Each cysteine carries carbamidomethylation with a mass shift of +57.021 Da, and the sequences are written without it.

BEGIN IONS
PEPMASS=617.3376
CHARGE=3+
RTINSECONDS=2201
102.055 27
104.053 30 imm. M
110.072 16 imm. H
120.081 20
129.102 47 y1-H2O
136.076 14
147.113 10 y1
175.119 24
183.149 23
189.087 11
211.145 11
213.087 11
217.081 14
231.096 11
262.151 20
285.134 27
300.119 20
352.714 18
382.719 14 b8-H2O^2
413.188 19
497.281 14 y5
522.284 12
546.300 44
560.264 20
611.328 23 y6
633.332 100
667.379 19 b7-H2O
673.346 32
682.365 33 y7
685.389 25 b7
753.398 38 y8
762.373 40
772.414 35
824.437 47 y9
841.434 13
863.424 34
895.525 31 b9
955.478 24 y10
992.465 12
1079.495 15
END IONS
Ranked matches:
  GIKGDITPLMAAANGGHVK | 0.90
Molecular formula: C80H136N24O24S
Theoretical neutral mass: 1848.9880 Da
Matched intensity: 37%
Source protein: Ankyrin repeat domain-containing protein 17 (ANKRD17, O75179)
Position in protein: 297-315
Measured neutral mass: 1848.991 Da
Further peaks fit a co-eluting peptide: FHQFLVSETESGNISR, charge 3, m/z 617.64; its peaks: 175.119 -> y1 | 262.151 -> y2 | 285.134 -> b2 | 546.300 -> y5 | 560.264 -> b4 | 633.332 -> y6 | 673.346 -> b5 | 762.373 -> y7 | 772.414 -> b6 | 863.424 -> y8 | 992.465 -> y9 | 1079.495 -> y10

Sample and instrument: The sample comes from Homo sapiens. The sample: strain: HEK293T; medium: DMEM with 10% fetal calf serum and 2 mM glutamine; method: Q Exactive, HCD, label-free. Digestion protease: trypsin. How were the ions fragmented? By HCD.